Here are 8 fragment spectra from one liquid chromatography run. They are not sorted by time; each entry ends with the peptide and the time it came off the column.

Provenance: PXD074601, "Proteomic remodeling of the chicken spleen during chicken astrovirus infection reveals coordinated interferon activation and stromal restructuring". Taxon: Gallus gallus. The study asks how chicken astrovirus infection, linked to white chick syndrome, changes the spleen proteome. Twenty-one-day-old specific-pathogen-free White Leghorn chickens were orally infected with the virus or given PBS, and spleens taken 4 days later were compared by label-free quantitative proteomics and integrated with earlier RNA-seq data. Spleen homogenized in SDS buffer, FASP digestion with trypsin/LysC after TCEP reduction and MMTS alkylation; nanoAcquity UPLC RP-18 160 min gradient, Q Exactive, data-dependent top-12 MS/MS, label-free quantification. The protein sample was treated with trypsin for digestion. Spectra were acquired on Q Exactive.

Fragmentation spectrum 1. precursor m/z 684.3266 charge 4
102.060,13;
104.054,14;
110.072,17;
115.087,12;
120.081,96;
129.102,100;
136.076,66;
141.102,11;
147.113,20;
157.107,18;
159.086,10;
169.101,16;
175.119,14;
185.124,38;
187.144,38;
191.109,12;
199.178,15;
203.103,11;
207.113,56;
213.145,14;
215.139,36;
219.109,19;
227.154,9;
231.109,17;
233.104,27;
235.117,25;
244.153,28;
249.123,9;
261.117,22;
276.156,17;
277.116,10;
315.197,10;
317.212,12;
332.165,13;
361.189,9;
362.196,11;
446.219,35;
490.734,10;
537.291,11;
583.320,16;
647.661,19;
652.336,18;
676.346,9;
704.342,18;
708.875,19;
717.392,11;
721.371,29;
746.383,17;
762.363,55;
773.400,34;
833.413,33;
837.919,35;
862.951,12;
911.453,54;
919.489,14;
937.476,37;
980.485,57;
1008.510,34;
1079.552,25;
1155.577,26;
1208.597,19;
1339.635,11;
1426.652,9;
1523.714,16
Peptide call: FKPAYNPYTEPSMEVFSYHEGLK
Est. probability: 99%
Marked peaks:
* 147.113 = y1
* 583.320 = y5
* 746.383 = y6
* 833.413 = y7
* 980.485 = y8
* 1079.552 = y9
* 1208.597 = y10
* 1339.635 = y11
* 1426.652 = y12
* 1523.714 = y13
* 762.363 = y13++
* 721.371 = b6
* 361.189 = b6++
* 129.102 = y1-H2O
* 704.342 = b6-NH3
* 104.054 = imm M
* 110.072 = imm H
* 120.081 = imm F
* 136.076 = imm Y
Retention time: 108.7 min

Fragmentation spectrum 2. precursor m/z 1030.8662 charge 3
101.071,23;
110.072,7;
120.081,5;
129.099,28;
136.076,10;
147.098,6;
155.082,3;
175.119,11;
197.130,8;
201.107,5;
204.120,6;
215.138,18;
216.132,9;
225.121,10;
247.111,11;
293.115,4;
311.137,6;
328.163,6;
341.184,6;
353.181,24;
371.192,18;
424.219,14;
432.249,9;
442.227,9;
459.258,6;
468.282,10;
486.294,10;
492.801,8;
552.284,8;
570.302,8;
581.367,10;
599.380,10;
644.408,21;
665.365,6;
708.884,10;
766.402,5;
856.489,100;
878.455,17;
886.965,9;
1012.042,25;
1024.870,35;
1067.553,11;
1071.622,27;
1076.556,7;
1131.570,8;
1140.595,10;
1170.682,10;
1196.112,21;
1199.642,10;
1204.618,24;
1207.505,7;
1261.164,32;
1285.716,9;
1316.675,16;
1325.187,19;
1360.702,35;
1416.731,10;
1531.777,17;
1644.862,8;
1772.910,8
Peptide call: ELQAQLQEQHIQIDMDVSKPDLTAALR
Est. probability: 99%
Marked peaks:
* 175.119 = y1
* 644.408 = y6
* 856.489 = y8
* 492.801 = y9++
* 1071.622 = y10
* 1170.682 = y11
* 1285.716 = y12
* 1416.731 = y13
* 708.884 = y13++
* 1531.777 = y14
* 766.402 = y14++
* 1644.862 = y15
* 1772.910 = y16
* 886.965 = y16++
* 1012.042 = y18++
* 1140.595 = y20++
* 1204.618 = y21++
* 1261.164 = y22++
* 1325.187 = y23++
* 1360.702 = y24++
* 371.192 = b3
* 442.227 = b4
* 878.455 = y16-NH3++
* 1067.553 = y19-NH3++
* 1131.570 = y20-H2O++
* 1196.112 = y21-NH3++
* 1316.675 = y23-NH3++
* 225.121 = b2-H2O
* 353.181 = b3-H2O
* 424.219 = b4-H2O
* 552.284 = b5-H2O
* 665.365 = b6-H2O
* 215.138 = a2
* 1024.870 = precursor-H2O+++
* 216.132 = int. SK
* 328.163 = int. QAQ
* 341.184 = int. KPD
* 101.071 = imm Q
* 110.072 = imm H
Retention time: 120.2 min

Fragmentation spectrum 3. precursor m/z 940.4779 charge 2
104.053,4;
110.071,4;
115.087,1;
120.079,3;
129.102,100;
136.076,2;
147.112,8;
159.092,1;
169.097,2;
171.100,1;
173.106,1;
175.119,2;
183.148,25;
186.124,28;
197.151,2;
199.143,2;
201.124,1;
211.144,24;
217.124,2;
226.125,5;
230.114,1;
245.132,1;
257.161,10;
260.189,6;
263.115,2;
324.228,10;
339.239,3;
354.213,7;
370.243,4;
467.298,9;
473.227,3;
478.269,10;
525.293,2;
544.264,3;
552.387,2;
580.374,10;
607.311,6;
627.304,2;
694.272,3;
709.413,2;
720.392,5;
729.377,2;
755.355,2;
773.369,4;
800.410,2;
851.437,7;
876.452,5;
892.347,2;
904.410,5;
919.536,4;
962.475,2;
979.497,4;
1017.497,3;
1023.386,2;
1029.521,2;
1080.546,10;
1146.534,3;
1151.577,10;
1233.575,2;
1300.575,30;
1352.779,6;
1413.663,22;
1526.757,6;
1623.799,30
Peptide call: AGKPIIC(mmts)ATQMLESMIK
Est. probability: 99%
Marked peaks:
* 147.112 = y1
* 478.269 = y4
* 607.311 = y5
* 720.392 = y6
* 851.437 = y7
* 979.497 = y8
* 1080.546 = y9
* 1151.577 = y10
* 1300.575 = y11
* 1413.663 = y12
* 1526.757 = y13
* 1623.799 = y14
* 876.452 = y15++
* 257.161 = b3
* 354.213 = b4
* 467.298 = b5
* 580.374 = b6
* 729.377 = b7
* 800.410 = b8
* 1029.521 = b10
* 129.102 = y1-H2O
* 962.475 = y8-NH3
* 755.355 = y13-NH3++
* 552.387 = a6
* 183.148 = int. PI-CO
* 186.124 = int. GK
* 211.144 = int. PI
* 230.114 = int. TQ
* 245.132 = int. ML
* 324.228 = int. PII
* 339.239 = int. KPI
* 473.227 = int. PIIC(mmts)
* 544.264 = int. PIIC(mmts)A
* 104.053 = imm M
Retention time: 154.6 min

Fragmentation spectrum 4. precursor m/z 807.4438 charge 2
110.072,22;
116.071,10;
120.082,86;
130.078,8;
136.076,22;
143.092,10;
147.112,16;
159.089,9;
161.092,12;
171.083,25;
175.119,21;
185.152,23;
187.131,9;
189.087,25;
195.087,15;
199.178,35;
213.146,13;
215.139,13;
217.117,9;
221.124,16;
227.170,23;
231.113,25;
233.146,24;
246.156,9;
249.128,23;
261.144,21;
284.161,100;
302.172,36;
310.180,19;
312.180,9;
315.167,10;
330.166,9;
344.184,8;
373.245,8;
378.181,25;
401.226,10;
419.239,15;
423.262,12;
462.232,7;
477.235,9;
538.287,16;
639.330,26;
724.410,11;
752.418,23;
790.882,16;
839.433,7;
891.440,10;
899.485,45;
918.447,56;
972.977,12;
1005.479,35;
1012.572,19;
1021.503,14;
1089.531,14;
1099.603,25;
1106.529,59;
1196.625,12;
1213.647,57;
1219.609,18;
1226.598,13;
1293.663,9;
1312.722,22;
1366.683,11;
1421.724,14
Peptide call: STLVNSLFLTDLYK
Est. probability: 99%
Marked peaks:
* 147.112 = y1
* 310.180 = y2
* 423.262 = y3
* 538.287 = y4
* 639.330 = y5
* 752.418 = y6
* 899.485 = y7
* 1012.572 = y8
* 1099.603 = y9
* 1213.647 = y10
* 1312.722 = y11
* 189.087 = b2
* 302.172 = b3
* 1196.625 = y10-NH3
* 284.161 = b3-H2O
* 161.092 = a2
* 215.139 = int. TL
* 315.167 = int. NSL
* 330.166 = int. LTD
* 462.232 = int. NSLF
* 477.235 = int. FLTD
* 120.082 = imm F
* 136.076 = imm Y
Retention time: 147.4 min

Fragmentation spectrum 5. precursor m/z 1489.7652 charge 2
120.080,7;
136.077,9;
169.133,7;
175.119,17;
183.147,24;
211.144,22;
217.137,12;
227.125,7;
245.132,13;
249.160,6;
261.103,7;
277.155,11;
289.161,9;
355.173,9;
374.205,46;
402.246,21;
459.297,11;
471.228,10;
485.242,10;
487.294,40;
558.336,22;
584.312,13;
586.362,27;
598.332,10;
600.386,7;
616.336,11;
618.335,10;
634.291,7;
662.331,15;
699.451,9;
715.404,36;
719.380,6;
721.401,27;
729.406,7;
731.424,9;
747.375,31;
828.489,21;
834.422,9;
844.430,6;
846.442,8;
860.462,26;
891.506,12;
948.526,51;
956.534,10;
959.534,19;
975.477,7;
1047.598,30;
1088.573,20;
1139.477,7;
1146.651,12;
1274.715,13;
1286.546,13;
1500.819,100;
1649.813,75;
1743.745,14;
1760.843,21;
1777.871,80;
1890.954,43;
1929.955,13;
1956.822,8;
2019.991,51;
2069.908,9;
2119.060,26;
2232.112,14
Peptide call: LMEPIYLVEIQC(mmts)PEQVVGGIYGVLNR
Est. probability: 99%
Marked peaks:
* 175.119 = y1
* 289.161 = y2
* 402.246 = y3
* 558.336 = y5
* 721.401 = y6
* 891.506 = y8
* 948.526 = y9
* 1047.598 = y10
* 1146.651 = y11
* 1274.715 = y12
* 1500.819 = y14
* 1649.813 = y15
* 1777.871 = y16
* 1890.954 = y17
* 2019.991 = y18
* 2119.060 = y19
* 245.132 = b2
* 471.228 = b4
* 584.312 = b5
* 747.375 = b6
* 860.462 = b7
* 959.534 = b8
* 1088.573 = b9
* 1760.843 = y16-NH3
* 227.125 = b2-H2O
* 217.137 = a2
* 719.380 = a6
* 211.144 = int. PI
* 249.160 = int. IY-CO
* 277.155 = int. IY
* 374.205 = int. PIY
* 487.294 = int. PIYL
* 586.362 = int. PIYLV
* 715.404 = int. PIYLVE
* 136.077 = imm Y
Retention time: 172.1 min

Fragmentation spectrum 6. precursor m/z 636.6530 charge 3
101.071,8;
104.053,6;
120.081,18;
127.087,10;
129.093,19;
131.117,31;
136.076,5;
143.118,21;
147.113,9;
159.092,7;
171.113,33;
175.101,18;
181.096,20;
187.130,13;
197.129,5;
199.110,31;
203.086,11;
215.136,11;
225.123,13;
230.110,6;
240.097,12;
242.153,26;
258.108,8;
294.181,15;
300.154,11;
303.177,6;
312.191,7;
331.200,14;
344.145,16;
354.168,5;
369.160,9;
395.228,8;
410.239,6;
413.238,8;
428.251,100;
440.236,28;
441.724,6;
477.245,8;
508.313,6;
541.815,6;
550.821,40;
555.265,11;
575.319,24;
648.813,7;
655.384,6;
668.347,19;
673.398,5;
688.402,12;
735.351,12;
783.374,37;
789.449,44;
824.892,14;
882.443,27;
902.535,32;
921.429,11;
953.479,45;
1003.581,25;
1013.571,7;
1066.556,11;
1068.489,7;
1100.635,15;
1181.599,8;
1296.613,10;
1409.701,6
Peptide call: LQQELDDIAVDLDHQR
Est. probability: 99%
Marked peaks:
* 303.177 = y2
* 440.236 = y3
* 555.265 = y4
* 668.347 = y5
* 783.374 = y6
* 882.443 = y7
* 441.724 = y7++
* 953.479 = y8
* 477.245 = y8++
* 1066.556 = y9
* 1181.599 = y10
* 1296.613 = y11
* 648.813 = y11++
* 1409.701 = y12
* 242.153 = b2
* 824.892 = y14-H2O++
* 225.123 = b2-NH3
* 300.154 = int. DIA
* 344.145 = int. LDD
* 101.071 = imm Q
Likely interfering peptide: VAPTITLFPPSK/2 at m/z 635.87, with y1 147.113, b2 171.113, y3 331.200, y4 428.251, y5 575.319, y6 688.402, y7 789.449, y8 902.535, y9 1003.581, y10 1100.635
Retention time: 102.5 min

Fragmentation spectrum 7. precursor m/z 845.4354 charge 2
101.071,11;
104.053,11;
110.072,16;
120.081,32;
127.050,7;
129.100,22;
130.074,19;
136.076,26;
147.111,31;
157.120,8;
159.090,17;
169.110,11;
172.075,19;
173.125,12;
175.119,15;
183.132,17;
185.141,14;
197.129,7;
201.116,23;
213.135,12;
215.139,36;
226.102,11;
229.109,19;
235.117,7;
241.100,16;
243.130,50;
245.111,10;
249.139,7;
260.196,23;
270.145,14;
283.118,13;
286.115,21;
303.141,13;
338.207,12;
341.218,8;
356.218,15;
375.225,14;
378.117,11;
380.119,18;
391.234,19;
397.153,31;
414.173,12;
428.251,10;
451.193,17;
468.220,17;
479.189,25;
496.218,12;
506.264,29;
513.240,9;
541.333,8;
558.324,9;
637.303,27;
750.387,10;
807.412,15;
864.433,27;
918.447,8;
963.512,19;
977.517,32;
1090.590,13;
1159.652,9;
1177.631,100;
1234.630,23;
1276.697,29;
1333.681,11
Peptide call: GGGNQVSLLNIMMDLK
Est. probability: 99%
Marked peaks:
* 147.111 = y1
* 260.196 = y2
* 375.225 = y3
* 506.264 = y4
* 637.303 = y5
* 750.387 = y6
* 864.433 = y7
* 977.517 = y8
* 1090.590 = y9
* 1177.631 = y10
* 1276.697 = y11
* 172.075 = b3
* 286.115 = b4
* 414.173 = b5
* 513.240 = b6
* 129.100 = y1-H2O
* 496.218 = b6-NH3
* 341.218 = int. LLN
* 378.117 = int. MMD
* 428.251 = int. QVSL
* 101.071 = imm Q
* 104.053 = imm M
Likely interfering peptide: EILVGDVGVTVTDPFK/2 at m/z 844.96, with b3 356.218, y3 391.234, y9 963.512, y12 1234.630
Retention time: 165.5 min

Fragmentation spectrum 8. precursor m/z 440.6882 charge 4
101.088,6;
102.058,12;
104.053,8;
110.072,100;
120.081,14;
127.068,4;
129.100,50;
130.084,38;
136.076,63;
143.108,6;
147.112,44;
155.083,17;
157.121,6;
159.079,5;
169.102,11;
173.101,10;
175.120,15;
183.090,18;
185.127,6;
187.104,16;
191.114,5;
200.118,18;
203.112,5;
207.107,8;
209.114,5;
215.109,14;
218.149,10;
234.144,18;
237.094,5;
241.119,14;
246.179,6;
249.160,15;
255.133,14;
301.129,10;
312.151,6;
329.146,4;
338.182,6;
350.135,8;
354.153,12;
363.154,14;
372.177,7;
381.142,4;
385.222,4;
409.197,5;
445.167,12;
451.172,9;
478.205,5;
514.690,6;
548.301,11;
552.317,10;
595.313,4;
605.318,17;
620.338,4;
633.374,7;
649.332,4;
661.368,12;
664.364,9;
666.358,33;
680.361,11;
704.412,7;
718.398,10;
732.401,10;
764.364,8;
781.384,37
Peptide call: HYAHTDC(mmts)PGHADYVK
Est. probability: 99%
Marked peaks:
* 147.112 = y1
* 246.179 = y2
* 595.313 = y5
* 301.129 = b2
* 363.154 = b6++
* 514.690 = b9++
* 451.172 = b12+++
* 130.084 = y1-NH3
* 354.153 = b3-H2O
* 350.135 = int. ADY
* 478.205 = int. PGHAD
* 110.072 = imm H
* 136.076 = imm Y
Retention time: 35.0 min